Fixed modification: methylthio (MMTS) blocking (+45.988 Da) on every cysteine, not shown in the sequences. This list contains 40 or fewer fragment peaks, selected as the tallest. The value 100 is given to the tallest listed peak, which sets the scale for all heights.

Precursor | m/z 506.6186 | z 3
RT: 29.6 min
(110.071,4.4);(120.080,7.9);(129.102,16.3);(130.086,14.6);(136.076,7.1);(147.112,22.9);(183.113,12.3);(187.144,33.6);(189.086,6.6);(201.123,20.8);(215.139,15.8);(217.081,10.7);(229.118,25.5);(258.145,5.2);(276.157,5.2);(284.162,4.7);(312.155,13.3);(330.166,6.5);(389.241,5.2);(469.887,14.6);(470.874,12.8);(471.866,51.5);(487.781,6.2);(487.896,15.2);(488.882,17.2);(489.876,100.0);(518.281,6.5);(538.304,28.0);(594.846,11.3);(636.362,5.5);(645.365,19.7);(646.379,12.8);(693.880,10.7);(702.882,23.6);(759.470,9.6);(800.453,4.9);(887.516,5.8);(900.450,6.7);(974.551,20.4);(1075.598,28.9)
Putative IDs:
- IDTLTSQLKELEK (0.99)
Modifications: none; Calculated monoisotopic mass: 1516.8348 Da; Precursor error: -0.6 ppm; Share of listed intensity explained: 60%; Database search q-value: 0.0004; Species: Homo sapiens
Annotated peaks:
129.10,y1-18
130.09,y1-17
147.11,y1
187.14,int TL-28
189.09,int TS
201.12,a2
215.14,int TL
217.08,int DT
229.12,b2
258.15,y2-18
276.16,y2
312.16,b3-18
330.17,b3
389.24,y3
487.78,y8(2+)
518.28,y4
538.30,y9(2+)
594.85,y10(2+)
636.36,y11-18(2+)
645.37,y11(2+)
646.38,y5
693.88,y12-18(2+)
702.88,y12(2+)
759.47,y6
887.52,y7
974.55,y8
1075.60,y9

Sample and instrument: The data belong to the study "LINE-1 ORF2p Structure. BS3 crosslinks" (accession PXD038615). The biological material was derived from Homo sapiens. Recorded for this sample: material: purified full-length ORF2p protein; treatment: BS3 cross-linker. Proteins were cut into peptides with trypsin. Spectra were acquired by HCD fragmentation; the instrument was Orbitrap Exploris 480.